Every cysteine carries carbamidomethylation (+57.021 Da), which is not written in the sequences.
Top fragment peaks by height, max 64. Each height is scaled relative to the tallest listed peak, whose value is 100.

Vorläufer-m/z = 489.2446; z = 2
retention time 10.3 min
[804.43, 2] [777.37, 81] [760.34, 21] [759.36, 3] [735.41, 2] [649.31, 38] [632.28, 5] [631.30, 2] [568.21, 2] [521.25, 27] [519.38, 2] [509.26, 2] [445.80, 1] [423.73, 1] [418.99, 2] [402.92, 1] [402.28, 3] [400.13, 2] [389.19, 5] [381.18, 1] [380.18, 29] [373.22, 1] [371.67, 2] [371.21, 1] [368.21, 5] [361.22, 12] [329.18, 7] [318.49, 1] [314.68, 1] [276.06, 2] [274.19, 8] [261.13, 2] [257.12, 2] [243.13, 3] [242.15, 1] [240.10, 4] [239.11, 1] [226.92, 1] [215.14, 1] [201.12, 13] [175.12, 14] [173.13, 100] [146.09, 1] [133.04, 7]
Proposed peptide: SIQQCSVR (firm, 99%)
Bond coverage: 6 of 7 | Precursor neutral mass: 976.475 Da
Peak labels: {"133.04": "immonium C(cam)", "173.13": "a2", "175.12": "y1", "201.12": "b2", "242.15": "int IQ", "257.12": "int QQ", "261.13": "y4^2", "274.19": "y2", "329.18": "b3", "361.22": "y3", "380.18": "y6-H2O^2", "389.19": "y6^2", "521.25": "y4", "631.30": "y5-H2O", "632.28": "y5-NH3", "649.31": "y5", "759.36": "y6-H2O", "760.34": "y6-NH3", "777.37": "y6"}

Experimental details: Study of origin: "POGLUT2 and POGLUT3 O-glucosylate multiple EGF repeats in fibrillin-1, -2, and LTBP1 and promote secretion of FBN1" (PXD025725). The specimen is from Homo sapiens. Experimental condition: strain: HEK293T; material: recombinant protein purified from conditioned medium; genotype: POGLUT2 and POGLUT3 double knockout; protein: FBN2 N-terminal fragment. Cleaved with trypsin. Spectra were recorded on Q Exactive using HCD fragmentation.